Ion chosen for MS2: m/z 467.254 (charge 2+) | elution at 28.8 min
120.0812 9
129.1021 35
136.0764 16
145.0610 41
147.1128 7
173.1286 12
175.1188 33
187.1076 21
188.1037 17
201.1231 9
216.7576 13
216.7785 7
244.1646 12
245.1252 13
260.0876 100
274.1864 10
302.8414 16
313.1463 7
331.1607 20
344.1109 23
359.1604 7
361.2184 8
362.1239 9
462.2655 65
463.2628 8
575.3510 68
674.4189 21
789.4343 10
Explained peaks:
y(1)	175.12
y(3)	361.22
y(4)	462.27
y(5)	575.35
y(6)	674.42
b(2)	145.06
b(3)	260.09
b(4)	359.16
y(2)-17	245.13
a(4)	331.16
internal TV-28	173.13
internal VS	187.11
internal TV	201.12
Suggested sequence: SGDVITVSR
How sure: 99%
Modifications: none
Elemental formula: C38H68N12O15
Monoisotopic mass: 932.4927 Da
Bond coverage: 6 of 8
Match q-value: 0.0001
Source protein: FAD-linked oxidoreductase fmqD (fmqD, Q4WLW6)
Protein positions: 205-213
Cleavage: one end was not made by the enzyme
Residues whose order the peaks leave open: S1-G2, V7-S8

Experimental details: Conditions of this sample: material: conidial surface peptides (trypsin shaving); medium: potato dextrose agar. Digestion of the proteins employed trypsin. Source instrument: Q Exactive HF.